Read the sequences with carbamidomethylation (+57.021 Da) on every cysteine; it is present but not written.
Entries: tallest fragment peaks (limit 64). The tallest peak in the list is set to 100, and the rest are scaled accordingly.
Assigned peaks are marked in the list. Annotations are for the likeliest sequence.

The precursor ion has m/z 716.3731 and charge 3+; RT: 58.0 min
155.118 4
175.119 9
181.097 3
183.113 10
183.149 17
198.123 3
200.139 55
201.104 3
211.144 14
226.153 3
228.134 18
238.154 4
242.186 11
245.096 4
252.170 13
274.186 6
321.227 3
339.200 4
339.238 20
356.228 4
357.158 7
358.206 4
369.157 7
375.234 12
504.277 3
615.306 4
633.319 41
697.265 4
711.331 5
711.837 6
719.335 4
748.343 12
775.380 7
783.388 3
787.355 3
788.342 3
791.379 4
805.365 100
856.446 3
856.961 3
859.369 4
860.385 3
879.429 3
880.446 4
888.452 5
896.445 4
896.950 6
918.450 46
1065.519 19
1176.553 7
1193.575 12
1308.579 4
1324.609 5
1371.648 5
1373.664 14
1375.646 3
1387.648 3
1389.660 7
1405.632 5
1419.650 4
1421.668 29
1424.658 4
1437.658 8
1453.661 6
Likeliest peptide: no reliable match

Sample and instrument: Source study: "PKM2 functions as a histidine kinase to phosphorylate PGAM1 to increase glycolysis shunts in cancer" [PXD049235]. Taxon: Homo sapiens. Sample conditions: strain: A549; material: cells; extract: PGAM1 immunoprecipitate, in-gel digest. Protein digestion was performed with trypsin. Mass spectrometer: Q Exactive HF. Fragmentation method: HCD.